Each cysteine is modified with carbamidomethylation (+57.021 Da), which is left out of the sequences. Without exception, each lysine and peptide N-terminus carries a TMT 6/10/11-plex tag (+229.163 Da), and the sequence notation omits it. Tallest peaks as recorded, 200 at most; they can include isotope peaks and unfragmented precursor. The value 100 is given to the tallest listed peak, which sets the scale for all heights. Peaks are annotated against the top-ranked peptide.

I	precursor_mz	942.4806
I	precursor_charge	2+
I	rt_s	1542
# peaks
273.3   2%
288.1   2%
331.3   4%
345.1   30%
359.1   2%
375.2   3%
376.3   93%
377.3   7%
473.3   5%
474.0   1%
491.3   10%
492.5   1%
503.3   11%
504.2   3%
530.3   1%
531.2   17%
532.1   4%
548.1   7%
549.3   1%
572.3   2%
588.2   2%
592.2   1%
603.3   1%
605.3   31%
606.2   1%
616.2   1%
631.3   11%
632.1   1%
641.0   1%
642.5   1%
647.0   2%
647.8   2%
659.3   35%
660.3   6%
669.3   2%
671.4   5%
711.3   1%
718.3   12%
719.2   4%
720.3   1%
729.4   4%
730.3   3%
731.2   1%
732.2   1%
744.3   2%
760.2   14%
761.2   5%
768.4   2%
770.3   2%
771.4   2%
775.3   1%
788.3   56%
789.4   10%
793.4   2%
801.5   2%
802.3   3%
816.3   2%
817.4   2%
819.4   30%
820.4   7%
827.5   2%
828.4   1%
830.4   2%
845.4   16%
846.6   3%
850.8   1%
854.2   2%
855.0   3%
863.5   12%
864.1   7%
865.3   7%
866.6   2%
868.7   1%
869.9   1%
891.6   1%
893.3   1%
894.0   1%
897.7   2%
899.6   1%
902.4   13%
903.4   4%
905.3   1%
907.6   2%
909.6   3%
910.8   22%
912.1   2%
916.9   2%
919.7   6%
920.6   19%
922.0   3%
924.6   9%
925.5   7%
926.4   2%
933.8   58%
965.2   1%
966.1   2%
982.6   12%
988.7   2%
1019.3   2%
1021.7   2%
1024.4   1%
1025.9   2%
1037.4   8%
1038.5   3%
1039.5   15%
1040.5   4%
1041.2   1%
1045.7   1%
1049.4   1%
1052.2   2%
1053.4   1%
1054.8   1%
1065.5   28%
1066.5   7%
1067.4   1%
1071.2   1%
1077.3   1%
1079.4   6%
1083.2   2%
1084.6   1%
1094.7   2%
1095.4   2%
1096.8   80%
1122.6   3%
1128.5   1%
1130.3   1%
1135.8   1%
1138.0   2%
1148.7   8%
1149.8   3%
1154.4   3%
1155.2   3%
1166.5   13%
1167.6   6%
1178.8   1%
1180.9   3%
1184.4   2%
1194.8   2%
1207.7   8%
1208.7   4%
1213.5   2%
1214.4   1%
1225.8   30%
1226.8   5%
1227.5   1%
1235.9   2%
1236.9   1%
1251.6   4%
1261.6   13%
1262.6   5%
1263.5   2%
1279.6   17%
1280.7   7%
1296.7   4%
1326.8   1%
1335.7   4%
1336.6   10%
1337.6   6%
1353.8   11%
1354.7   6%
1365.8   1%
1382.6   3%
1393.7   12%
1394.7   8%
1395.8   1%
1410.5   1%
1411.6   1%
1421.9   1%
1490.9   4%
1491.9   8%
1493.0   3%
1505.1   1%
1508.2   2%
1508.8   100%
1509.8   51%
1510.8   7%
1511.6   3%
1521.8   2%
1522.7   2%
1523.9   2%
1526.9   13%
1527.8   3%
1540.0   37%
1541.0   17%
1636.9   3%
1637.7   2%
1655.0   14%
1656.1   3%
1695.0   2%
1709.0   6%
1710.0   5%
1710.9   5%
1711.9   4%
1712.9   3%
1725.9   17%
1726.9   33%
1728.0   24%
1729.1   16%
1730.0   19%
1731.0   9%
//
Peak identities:
376.3: y1
491.3: y2
605.3: y3
718.3: y4
819.4: y5
982.6: y6
1039.5: y7
1096.8: y8
1225.8: y9
1540.0: y11
345.1: b1
531.2: b2
659.3: b3
788.3: b4
845.4: b5
902.4: b6
1065.5: b7
1166.5: b8
1279.6: b9
1393.7: b10
1508.8: b11
473.3: y2-18
588.2: y3-17
801.5: y5-18
1207.7: y9-18
1335.7: y10-18
1336.6: y10-17
1522.7: y11-17
827.5: b5-18
1261.6: b9-18
503.3: a2
631.3: a3
1037.4: a7
933.8: prec-18^2+
377.3: y1 M+1
492.5: y2 M+1
532.1: b2 M+1
606.2: y3 M+1
660.3: b3 M+1
719.2: y4 M+1
789.4: b4 M+1
820.4: y5 M+1
846.6: b5 M+1
903.4: b6 M+1
1040.5: y7 M+1
1066.5: b7 M+1
1167.6: b8 M+1
1208.7: y9-18 M+1
1226.8: y9 M+1
1280.7: b9 M+1
1337.6: y10-17 M+1
1394.7: b10 M+1
1509.8: b11 M+1
1523.9: y11-17 M+1
1541.0: y11 M+1
Putative IDs:
1. DWQEGGYTINDK (confidence 99%)
PTMs: only the fixed ones
Elemental formula: C78[13C]8H128N18[15N]2O27
Theoretical neutral mass: 1882.9467 Da
Precursor error: -0.0 ppm
Intensity explained: 64%
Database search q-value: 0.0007
Protein: Long-chain-fatty-acid--CoA ligase 4 (ACSL4, O60488)
Neutral mass: 1882.947 Da
Order not fixed by the main ion series: none

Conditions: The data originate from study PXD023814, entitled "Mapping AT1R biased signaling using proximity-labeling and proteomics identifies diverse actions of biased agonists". The sample analysed here came from Homo sapiens. Recorded for this sample: material: cells (streptavidin-enriched proximity-labeled proteins); genotype: doxycycline-inducible AT1R-APEX overexpression; extract: biotin-streptavidin enrichment; method: TMT multiplexed labeling, Orbitrap. The proteins had been digested by trypsin. MS2 fragmentation method: CID. Expect fragment mass errors of up to 0.5 m/z.